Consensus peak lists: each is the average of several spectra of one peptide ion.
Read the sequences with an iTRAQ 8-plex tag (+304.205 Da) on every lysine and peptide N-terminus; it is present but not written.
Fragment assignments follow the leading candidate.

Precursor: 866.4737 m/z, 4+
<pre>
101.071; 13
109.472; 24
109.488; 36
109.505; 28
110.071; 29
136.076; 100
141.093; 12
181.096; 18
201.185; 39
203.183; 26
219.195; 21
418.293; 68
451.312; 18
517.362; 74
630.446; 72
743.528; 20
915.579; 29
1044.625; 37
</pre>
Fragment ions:
y1 +K: 451.31
b1 +L: 418.29
b2 +V: 517.36
b3 +L: 630.45
b4 +L: 743.53
b6 +GD: 915.58
b7 +E: 1044.63
Q immonium: 101.07
Y immonium: 136.08
Matches:
* LVLLGDEVYQQNIYQDERPFISSK (90%)
Mods: only the fixed ones; Chemical formula: C143[13C]14H248N38[15N]2O47; Calculated monoisotopic mass: 3461.8656 Da; Intensity explained: 65%; Backbone bonds with an ion: 7 of 23

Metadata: Sample species: Arabidopsis thaliana. Fragmentation mode: HCD.